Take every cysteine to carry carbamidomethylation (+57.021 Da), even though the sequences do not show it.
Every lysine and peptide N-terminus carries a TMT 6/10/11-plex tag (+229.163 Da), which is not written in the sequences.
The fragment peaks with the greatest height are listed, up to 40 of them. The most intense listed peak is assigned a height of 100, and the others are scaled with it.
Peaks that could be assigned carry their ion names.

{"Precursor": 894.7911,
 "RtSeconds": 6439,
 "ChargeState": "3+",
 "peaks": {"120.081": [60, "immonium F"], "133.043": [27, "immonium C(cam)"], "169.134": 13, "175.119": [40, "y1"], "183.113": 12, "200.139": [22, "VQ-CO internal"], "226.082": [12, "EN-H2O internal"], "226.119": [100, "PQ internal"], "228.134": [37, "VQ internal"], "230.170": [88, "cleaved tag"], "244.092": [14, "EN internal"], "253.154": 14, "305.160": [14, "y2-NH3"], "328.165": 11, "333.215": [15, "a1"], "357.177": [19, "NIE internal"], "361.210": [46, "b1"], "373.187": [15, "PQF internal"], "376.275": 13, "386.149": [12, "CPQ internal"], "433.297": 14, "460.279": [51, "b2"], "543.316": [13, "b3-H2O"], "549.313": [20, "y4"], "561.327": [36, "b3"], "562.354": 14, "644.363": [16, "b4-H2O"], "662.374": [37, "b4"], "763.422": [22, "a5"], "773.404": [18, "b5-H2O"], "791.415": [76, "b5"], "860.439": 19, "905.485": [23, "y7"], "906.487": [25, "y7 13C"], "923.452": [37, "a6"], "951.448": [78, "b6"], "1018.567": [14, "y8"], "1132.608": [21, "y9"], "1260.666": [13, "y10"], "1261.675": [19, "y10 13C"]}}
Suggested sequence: MVTTECPQFVQNINIENLFR
Conf.: 0.99
Mods: only the fixed ones | Molecular formula: C115[13C]4H189N30[15N]O35S2 | Theoretical neutral mass: 2681.3508 Da | Organism: Mus musculus | Observed mass: 2681.351 Da | Order not fixed by the main ion series: P7-V10, N14-E16, N17-F19

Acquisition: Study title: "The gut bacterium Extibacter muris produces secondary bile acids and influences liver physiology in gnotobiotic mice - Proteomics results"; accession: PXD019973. The origin of the sample is Mus musculus. Conditions of this sample: material: liver. Protease: trypsin. Mass spectrometer: Q Exactive HF.